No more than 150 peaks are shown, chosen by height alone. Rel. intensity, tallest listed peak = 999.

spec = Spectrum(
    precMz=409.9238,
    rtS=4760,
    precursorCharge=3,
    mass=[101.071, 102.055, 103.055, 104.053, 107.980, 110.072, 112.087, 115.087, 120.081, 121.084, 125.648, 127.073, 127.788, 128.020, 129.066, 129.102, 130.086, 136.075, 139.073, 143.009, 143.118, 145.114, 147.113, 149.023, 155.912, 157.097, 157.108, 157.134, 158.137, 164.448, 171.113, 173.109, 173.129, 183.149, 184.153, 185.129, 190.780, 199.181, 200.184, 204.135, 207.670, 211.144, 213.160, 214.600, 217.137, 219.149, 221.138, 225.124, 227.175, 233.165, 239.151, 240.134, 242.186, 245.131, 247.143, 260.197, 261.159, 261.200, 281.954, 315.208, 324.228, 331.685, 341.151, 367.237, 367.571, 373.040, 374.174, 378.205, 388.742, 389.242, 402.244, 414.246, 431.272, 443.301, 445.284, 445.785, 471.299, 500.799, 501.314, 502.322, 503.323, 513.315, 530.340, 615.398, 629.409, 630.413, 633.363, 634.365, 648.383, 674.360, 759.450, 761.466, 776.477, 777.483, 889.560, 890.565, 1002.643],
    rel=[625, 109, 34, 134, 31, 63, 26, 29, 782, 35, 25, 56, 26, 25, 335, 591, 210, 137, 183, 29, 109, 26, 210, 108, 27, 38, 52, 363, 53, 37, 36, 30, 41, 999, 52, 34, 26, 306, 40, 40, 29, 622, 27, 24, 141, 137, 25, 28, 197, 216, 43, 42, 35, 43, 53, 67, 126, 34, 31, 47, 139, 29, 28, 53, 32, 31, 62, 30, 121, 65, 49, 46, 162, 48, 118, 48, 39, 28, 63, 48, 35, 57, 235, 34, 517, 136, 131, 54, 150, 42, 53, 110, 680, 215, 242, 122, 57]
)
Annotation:
y1	147.11
y3	431.27
y4	530.34
y5	629.41
y5^2	315.21
y6	776.48
y6^2	388.74
y7	889.56
y7^2	445.28
y8	1002.64
y9^3	367.24
b2	129.07
y1-H2O	129.10
y1-NH3	130.09
y3-NH3	414.25
y4-NH3	513.32
y6-NH3	759.45
a2	101.07
int(PL-CO)	183.15
int(LL-CO)	199.18
int(PL)	211.14
int(FV-CO)	219.15
int(LL)	227.18
int(LF-CO)	233.17
int(FV)	247.14
int(LF)	261.16
int(PLL)	324.23
int(PLLF)	471.30
imm. R-NH3	112.09
imm. F	120.08
imm. F isotope	121.08
int(PL-CO) isotope	184.15
int(LL-CO) isotope	200.18
y9^3 isotope	367.57
y6^2 isotope	389.24
y7^2 isotope	445.79
y5 isotope	630.41
y6 isotope	777.48
y7 isotope	890.57
Top hit: GAPLLFVVRQK
Confidence: 99%
Elemental formula: C58H98N16O13; Error: -0.3 ppm; Backbone bonds with an ion: 8 of 10; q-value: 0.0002; Measured neutral mass: 1226.750 Da

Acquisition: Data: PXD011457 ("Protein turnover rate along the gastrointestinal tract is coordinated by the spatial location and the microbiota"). In terms of species, the sample is from Mus musculus. Experimental condition: fraction: SAX fraction pH 11. The proteins were cleaved with trypsin. Spectra were acquired by HCD fragmentation.